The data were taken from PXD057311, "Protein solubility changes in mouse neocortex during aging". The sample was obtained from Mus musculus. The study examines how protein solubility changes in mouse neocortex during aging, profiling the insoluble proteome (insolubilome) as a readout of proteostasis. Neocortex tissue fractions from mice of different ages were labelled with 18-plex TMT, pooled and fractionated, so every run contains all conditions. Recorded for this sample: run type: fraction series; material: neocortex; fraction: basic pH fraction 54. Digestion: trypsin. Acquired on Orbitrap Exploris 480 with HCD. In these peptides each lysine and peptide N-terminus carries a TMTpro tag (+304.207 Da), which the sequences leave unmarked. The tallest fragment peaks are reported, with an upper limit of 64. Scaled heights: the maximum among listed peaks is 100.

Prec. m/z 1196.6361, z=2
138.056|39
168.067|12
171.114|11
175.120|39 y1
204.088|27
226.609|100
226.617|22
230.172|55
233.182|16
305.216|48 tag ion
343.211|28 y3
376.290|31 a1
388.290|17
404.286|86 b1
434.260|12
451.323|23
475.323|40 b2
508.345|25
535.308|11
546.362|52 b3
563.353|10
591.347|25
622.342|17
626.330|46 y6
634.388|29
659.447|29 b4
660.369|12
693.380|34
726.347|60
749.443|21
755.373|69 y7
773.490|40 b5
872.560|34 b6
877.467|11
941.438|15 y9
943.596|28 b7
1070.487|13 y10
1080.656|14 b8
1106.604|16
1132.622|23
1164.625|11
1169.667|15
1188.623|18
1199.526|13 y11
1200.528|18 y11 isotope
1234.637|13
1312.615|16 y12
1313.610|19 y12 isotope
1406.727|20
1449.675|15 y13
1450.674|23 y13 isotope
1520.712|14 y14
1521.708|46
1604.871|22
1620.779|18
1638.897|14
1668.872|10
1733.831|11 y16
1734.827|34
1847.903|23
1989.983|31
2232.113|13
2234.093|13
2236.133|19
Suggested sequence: VAAINVAHLEEADEGPEPAR [99%]
Chemical formula: C97[13C]7H167N27[15N]2O35; Theoretical neutral mass: 2391.2355 Da; Explained intensity: 44%; Bond coverage: 15 of 19; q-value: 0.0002; From protein: Calcium/calmodulin-dependent protein kinase kinase 1 (Camkk1, Q8VBY2); Protein's organism: Mus musculus; Measured neutral mass: 2391.258 Da; Stretches of unproven order: A12-D13, G15-E17, P18-A19